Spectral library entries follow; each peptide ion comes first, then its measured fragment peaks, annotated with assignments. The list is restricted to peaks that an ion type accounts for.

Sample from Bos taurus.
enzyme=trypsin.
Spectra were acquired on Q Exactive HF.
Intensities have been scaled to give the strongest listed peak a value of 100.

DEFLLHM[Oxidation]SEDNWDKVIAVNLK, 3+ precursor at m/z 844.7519
m_z=392.146, relInt=100, annotation=b3
m_z=245.076, relInt=81, annotation=b2
m_z=657.427, relInt=65, annotation=y6
m_z=505.230, relInt=65, annotation=b4
m_z=756.497, relInt=63, annotation=y7
m_z=374.239, relInt=48, annotation=y3
m_z=999.614, relInt=36, annotation=y9
m_z=442.800, relInt=35, annotation=y8++
m_z=217.081, relInt=32, annotation=a2
m_z=473.307, relInt=30, annotation=y4
m_z=544.344, relInt=29, annotation=y5
m_z=260.199, relInt=28, annotation=y2
m_z=527.321, relInt=27, annotation=y5-NH3
How sure: 0.99

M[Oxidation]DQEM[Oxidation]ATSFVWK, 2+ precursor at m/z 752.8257
m_z=333.192, relInt=100, annotation=y2
m_z=838.444, relInt=43, annotation=y7
m_z=391.128, relInt=40, annotation=b3
m_z=147.113, relInt=39, annotation=y1
m_z=263.070, relInt=38, annotation=b2
m_z=767.408, relInt=36, annotation=y6
m_z=159.092, relInt=30, annotation=immonium W
m_z=666.361, relInt=28, annotation=y5
m_z=985.479, relInt=28, annotation=y8
m_z=432.260, relInt=26, annotation=y3
m_z=1114.521, relInt=25, annotation=y9
m_z=129.102, relInt=21, annotation=y1-H2O
m_z=130.086, relInt=20, annotation=y1-NH3
m_z=1050.525, relInt=19, annotation=y9-CH4SO
m_z=520.170, relInt=17, annotation=b4
m_z=327.130, relInt=17, annotation=b3-CH4SO
m_z=921.484, relInt=17, annotation=y8-CH4SO
m_z=199.071, relInt=15, annotation=b2-CH4SO
m_z=579.331, relInt=15, annotation=y4
m_z=612.789, relInt=13, annotation=y10-H2O++
m_z=120.081, relInt=11, annotation=immonium F
m_z=316.166, relInt=10, annotation=y2-NH3
m_z=258.109, relInt=9, annotation=QE internal
m_z=373.122, relInt=9, annotation=b3-H2O
m_z=245.058, relInt=8, annotation=b2-H2O
m_z=1225.557, relInt=8, annotation=y10-NH3
m_z=286.155, relInt=7, annotation=VW internal
m_z=315.181, relInt=6, annotation=y2-H2O
m_z=1096.510, relInt=6, annotation=y9-H2O
m_z=374.102, relInt=6, annotation=b3-NH3
m_z=1357.607, relInt=5, annotation=y11
m_z=667.207, relInt=5, annotation=b5
m_z=1178.578, relInt=5, annotation=y10-CH4SO
m_z=502.160, relInt=5, annotation=b4-H2O
m_z=456.169, relInt=4, annotation=b4-CH4SO
How sure: 0.99

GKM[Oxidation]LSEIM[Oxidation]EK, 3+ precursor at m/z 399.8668
m_z=86.097, relInt=100, annotation=immonium L/I
m_z=129.102, relInt=27, annotation=y1-H2O
m_z=423.191, relInt=26, annotation=y3
m_z=536.278, relInt=20, annotation=y4
m_z=84.081, relInt=15, annotation=immonium K-NH3
m_z=147.113, relInt=14, annotation=y1
m_z=186.123, relInt=11, annotation=b2
m_z=472.275, relInt=11, annotation=y4-CH4SO
m_z=84.045, relInt=10, annotation=immonium E-H2O
m_z=102.055, relInt=10, annotation=immonium E
m_z=665.316, relInt=9, annotation=y5
m_z=359.191, relInt=7, annotation=y3-CH4SO
m_z=647.306, relInt=7, annotation=y5-H2O
m_z=167.082, relInt=7, annotation=b3++
m_z=258.144, relInt=7, annotation=y2-H2O
m_z=601.315, relInt=6, annotation=y5-CH4SO
m_z=276.154, relInt=5, annotation=y2
m_z=130.086, relInt=5, annotation=y1-NH3
m_z=333.160, relInt=5, annotation=b3
m_z=446.243, relInt=5, annotation=b4
m_z=267.141, relInt=4, annotation=b5++
m_z=268.641, relInt=4, annotation=y4++
m_z=662.316, relInt=3, annotation=b6
How sure: 0.99

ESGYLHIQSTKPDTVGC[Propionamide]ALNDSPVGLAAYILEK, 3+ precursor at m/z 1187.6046
m_z=1173.689, relInt=100, annotation=y11
m_z=1260.722, relInt=77, annotation=y12
m_z=1489.784, relInt=64, annotation=y14
m_z=1181.597, relInt=53, annotation=p-H2O+++
m_z=1375.733, relInt=51, annotation=y13
m_z=800.396, relInt=50, annotation=b7
m_z=977.555, relInt=44, annotation=y9
m_z=687.309, relInt=42, annotation=b6
m_z=1244.614, relInt=42, annotation=b11
m_z=389.240, relInt=41, annotation=y3
m_z=1151.039, relInt=40, annotation=b21++
m_z=928.449, relInt=38, annotation=b8
m_z=1036.511, relInt=36, annotation=b19++
m_z=807.460, relInt=36, annotation=y7
m_z=1904.988, relInt=36, annotation=y18
m_z=276.155, relInt=33, annotation=y2
m_z=736.420, relInt=33, annotation=y6
m_z=1674.917, relInt=33, annotation=y16 isotope
m_z=1602.874, relInt=31, annotation=y15
m_z=1673.923, relInt=29, annotation=y16
m_z=1185.547, relInt=27, annotation=b22-H2O++
m_z=1194.558, relInt=27, annotation=b22++
m_z=1292.627, relInt=25, annotation=b24++
m_z=1372.696, relInt=24, annotation=y26-NH3++
m_z=1656.818, relInt=23, annotation=b15
m_z=1142.041, relInt=22, annotation=b21-H2O++
m_z=1098.516, relInt=22, annotation=b10-H2O
m_z=1093.526, relInt=22, annotation=b20++
m_z=1085.009, relInt=22, annotation=b20-NH3++
m_z=502.321, relInt=21, annotation=y4
m_z=979.966, relInt=20, annotation=b18++
m_z=1506.298, relInt=19, annotation=y28++
m_z=1116.538, relInt=18, annotation=b10
m_z=1226.594, relInt=18, annotation=b11-H2O
m_z=659.313, relInt=18, annotation=a6
m_z=665.387, relInt=17, annotation=y5
m_z=910.446, relInt=17, annotation=b8-H2O
m_z=819.900, relInt=16, annotation=b15-H2O++
m_z=782.391, relInt=15, annotation=b7-H2O
m_z=669.295, relInt=14, annotation=b6-H2O
m_z=258.145, relInt=13, annotation=y2-H2O
How sure: 0.99

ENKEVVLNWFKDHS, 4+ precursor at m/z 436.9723
m_z=483.220, relInt=100, annotation=b4-H2O
m_z=582.290, relInt=80, annotation=b5-H2O
m_z=523.756, relInt=75, annotation=y8++
m_z=633.297, relInt=74, annotation=y5
m_z=467.215, relInt=65, annotation=y7++
m_z=185.166, relInt=51, annotation=VL-CO internal
m_z=819.369, relInt=46, annotation=y6
m_z=159.092, relInt=46, annotation=immonium W
m_z=933.413, relInt=45, annotation=y7
m_z=228.134, relInt=38, annotation=LN internal
m_z=354.175, relInt=33, annotation=b3-H2O
m_z=213.159, relInt=28, annotation=VL internal
m_z=573.293, relInt=27, annotation=y9++
m_z=243.108, relInt=27, annotation=y2
m_z=564.276, relInt=27, annotation=y9-H2O++
m_z=515.246, relInt=24, annotation=y8-NH3++
m_z=486.229, relInt=22, annotation=y4
m_z=410.193, relInt=21, annotation=y6++
m_z=225.099, relInt=20, annotation=y2-H2O
m_z=514.749, relInt=20, annotation=y8-H2O++
m_z=801.362, relInt=19, annotation=y6-H2O
m_z=458.699, relInt=19, annotation=y7-NH3++
m_z=358.137, relInt=16, annotation=y3
m_z=226.083, relInt=14, annotation=b2-H2O
m_z=916.400, relInt=14, annotation=y7-NH3
m_z=327.203, relInt=14, annotation=VLN internal
m_z=501.237, relInt=13, annotation=b4
m_z=357.213, relInt=12, annotation=KEV internal
m_z=458.209, relInt=12, annotation=y7-H2O++
m_z=600.300, relInt=11, annotation=b5
m_z=301.128, relInt=11, annotation=NW internal
How sure: 0.99